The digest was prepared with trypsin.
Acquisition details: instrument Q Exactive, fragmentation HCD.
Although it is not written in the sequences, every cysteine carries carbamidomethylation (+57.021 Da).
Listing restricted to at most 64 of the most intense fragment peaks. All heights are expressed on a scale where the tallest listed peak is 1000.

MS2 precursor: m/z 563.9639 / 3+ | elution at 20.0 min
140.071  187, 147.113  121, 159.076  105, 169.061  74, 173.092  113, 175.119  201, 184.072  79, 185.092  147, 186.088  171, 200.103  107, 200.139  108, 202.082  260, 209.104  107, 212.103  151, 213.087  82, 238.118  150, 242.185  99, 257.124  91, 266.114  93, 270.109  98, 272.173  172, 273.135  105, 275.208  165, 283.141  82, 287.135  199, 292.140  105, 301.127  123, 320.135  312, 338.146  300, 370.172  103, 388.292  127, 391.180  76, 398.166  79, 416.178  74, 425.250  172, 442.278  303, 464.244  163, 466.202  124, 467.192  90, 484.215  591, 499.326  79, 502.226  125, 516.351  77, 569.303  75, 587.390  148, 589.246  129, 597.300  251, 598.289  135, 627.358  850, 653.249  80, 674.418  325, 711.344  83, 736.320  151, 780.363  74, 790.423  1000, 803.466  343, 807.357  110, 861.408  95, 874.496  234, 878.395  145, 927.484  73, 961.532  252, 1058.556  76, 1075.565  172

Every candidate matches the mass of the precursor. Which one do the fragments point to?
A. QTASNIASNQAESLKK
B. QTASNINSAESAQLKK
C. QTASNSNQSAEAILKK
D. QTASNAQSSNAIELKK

Option B: QTASNINSAESAQLKK. Matched ions (b and y): 6 for A, 11 for B, 5 for C and 4 for D.

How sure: firm, 99%
Labelled peaks: 484.215 (b5-H2O) | 803.466 (y7) | 674.418 (y6) | 961.532 (y9) | 597.300 (b6-H2O) | 874.496 (y8) | 287.135 (internal SAQ) | 1075.565 (y10) | 275.208 (y2) | 212.103 (b2-H2O) | 587.390 (y5) | 598.289 (b6-NH3) | 388.292 (y3) | 502.226 (b5) | 147.113 (y1) | 370.172 (b4-H2O) | 711.344 (b7-H2O) | 213.087 (b2-NH3) | 283.141 (b3-H2O) | 499.326 (y4-NH3) | 516.351 (y4) | 1058.556 (y10-NH3) | 416.178 (internal ESAQ)